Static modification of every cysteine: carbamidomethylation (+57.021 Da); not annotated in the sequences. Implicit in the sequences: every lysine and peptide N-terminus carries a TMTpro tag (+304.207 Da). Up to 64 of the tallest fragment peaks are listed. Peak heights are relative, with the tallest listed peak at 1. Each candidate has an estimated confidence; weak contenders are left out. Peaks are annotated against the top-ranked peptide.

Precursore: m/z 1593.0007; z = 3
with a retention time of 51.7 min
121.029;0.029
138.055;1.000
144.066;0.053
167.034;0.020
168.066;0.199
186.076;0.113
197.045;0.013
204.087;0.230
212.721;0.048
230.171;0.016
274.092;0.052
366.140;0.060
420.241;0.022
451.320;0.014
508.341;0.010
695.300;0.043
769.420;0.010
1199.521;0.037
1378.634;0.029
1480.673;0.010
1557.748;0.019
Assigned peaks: none
Top candidate: not identified

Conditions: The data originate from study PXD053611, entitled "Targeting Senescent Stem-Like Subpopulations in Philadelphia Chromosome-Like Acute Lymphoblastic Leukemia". Sample origin: Mus musculus. Recorded for this sample: run type: fraction series; material: leukemia cells from xenograft; health: CRLF2-rearranged Ph-like B-cell acute lymphoblastic leukemia; treatment: ruxolitinib in vivo; extract: TiO2 phosphopeptide enrichment; mixed channels: ruxolitinib 0, 3, 7, 28, 56 days in two xenograft models; fraction: 17. The protein sample was treated with trypsin for digestion. Run on Q Exactive HF, fragmented with HCD.